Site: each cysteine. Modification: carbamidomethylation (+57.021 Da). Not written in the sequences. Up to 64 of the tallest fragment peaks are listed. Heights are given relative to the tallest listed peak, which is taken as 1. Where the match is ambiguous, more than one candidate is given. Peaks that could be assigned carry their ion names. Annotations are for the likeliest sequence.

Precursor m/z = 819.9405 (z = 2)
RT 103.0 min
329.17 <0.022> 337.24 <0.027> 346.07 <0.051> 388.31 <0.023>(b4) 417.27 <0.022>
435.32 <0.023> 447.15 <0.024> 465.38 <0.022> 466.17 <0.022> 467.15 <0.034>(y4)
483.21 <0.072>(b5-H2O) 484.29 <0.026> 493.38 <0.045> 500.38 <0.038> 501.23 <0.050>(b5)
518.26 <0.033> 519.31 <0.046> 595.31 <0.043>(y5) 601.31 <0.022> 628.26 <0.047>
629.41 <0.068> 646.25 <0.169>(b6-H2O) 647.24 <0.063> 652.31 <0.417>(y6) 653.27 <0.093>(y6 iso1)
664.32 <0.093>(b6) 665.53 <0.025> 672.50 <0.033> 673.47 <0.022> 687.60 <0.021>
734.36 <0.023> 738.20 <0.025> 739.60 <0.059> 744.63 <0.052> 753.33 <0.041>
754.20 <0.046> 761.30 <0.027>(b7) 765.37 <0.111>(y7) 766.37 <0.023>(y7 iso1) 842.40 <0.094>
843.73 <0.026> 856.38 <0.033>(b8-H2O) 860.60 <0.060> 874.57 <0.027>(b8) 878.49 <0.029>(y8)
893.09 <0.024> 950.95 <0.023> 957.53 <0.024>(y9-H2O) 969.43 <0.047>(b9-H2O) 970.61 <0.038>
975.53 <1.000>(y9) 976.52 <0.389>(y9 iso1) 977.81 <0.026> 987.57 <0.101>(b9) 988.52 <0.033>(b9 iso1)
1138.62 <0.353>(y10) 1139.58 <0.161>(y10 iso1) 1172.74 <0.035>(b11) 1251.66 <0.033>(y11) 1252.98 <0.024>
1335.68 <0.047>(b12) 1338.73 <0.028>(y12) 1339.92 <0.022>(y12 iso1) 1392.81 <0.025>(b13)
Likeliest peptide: ATQSLYPLIGKYGLD
Confidence in the match: firm
Other contenders: none
Error: -0.0 ppm; Protein: Probable ketol-acid reductoisomerase, mitochondrial (ilv5, P78827); Organism: Schizosaccharomyces pombe; Precursor neutral mass: 1637.866 Da; Peptide ends: one end was not made by the enzyme

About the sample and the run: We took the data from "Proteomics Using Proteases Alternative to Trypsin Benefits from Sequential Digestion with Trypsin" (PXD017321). The sample material stems from Schizosaccharomyces pombe OY26. Sample conditions: strain: oy26; material: whole cell lysate; extract: in-gel digest with GluC. Protease used: Glu-C. Instrument and fragmentation method: LTQ Orbitrap Elite, CID. Fragments were measured at unit resolution, so match them within 0.5 m/z.